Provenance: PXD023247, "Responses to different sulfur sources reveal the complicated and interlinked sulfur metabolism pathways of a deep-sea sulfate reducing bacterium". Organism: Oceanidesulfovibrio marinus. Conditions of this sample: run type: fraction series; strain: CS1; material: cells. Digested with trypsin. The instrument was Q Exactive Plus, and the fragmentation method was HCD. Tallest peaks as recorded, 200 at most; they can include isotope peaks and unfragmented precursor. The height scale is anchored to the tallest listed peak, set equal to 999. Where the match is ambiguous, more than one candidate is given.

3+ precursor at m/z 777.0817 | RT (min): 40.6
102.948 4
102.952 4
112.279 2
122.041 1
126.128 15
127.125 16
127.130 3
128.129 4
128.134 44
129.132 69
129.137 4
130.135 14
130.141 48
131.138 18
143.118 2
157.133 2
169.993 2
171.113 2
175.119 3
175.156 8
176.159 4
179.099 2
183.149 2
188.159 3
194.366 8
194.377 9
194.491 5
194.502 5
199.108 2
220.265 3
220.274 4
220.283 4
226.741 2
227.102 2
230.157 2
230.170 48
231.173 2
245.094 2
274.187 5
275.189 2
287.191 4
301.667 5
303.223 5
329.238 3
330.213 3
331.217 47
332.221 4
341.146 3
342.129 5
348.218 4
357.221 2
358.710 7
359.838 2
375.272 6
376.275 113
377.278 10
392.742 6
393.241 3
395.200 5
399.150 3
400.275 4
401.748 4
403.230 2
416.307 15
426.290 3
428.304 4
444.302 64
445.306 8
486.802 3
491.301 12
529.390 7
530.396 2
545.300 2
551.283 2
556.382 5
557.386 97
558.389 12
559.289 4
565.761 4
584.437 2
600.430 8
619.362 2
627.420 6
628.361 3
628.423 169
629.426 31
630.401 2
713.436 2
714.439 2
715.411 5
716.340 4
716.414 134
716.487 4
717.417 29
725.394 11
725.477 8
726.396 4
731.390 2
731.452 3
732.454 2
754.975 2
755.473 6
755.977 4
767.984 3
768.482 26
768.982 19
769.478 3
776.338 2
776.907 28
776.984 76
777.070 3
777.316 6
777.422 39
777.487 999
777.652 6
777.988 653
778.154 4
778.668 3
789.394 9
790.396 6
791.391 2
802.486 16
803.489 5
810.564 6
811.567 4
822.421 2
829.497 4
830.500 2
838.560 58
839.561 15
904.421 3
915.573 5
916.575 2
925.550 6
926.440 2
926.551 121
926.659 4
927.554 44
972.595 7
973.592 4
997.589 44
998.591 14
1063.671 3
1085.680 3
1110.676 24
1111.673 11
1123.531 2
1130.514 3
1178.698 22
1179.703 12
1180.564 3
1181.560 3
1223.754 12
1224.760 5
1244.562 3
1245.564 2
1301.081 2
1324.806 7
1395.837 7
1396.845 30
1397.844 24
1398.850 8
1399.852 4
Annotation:
129.13,tag reporter
230.17,intact tag
130.14,tag reporter
128.13,tag reporter
131.14,tag reporter
127.13,tag reporter
802.49,b6
126.13,tag reporter
130.14,tag reporter
725.39,y7-CH4SO
789.39,y7
972.60,b8
790.40,y7 13C
395.20,y7^2
915.57,b7
803.49,b6 13C
274.19,y2
565.76,y10^2
726.40,y7-CH4SO 13C
428.30,b2
129.14,tag reporter
128.13,tag reporter
973.59,b8 13C
731.45,b5
1130.51,y10
1244.56,y12
1085.68,b9
175.12,y1
1181.56,y12-CH4SO 13C
329.24,b1
127.13,tag reporter
1180.56,y12-CH4SO
904.42,y8
732.45,b5 13C
713.44,b5-H2O
916.58,b7 13C
630.40,b4
403.23,y3
1123.53,y11-CH4SO
1245.56,y12 13C
231.17,intact tag 13C
275.19,y2 13C
545.30,y5
714.44,b5-H2O 13C
Best hit: (+229.16)-VVTTTAIGLGGPEDPM(+15.99)AAEVR
Conf.: 90%
Competing matches: none found
Modifications: a TMT 6/10/11-plex tag on the N-terminus and oxidation on M16 | Molecular formula: C97[13C]4H170N25[15N]O34S | Calculated monoisotopic mass: 2328.2198 Da | Explained intensity: 11% | Bonds covered: 15 of 20 | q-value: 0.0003
Likely interfering peptide: (+229.16)-TILAPIPQDK(+229.16), 2+, precursor 777.49. Ions: y1 376.28, b2 444.30, y2 491.30, b3 557.39, y3 619.36, b4 628.42, y4 716.41, b5 725.48, y5 829.50, b6 838.56, y6 926.55, y7 997.59, b8 1063.67, y8 1110.68, b9 1178.70, y9 1223.75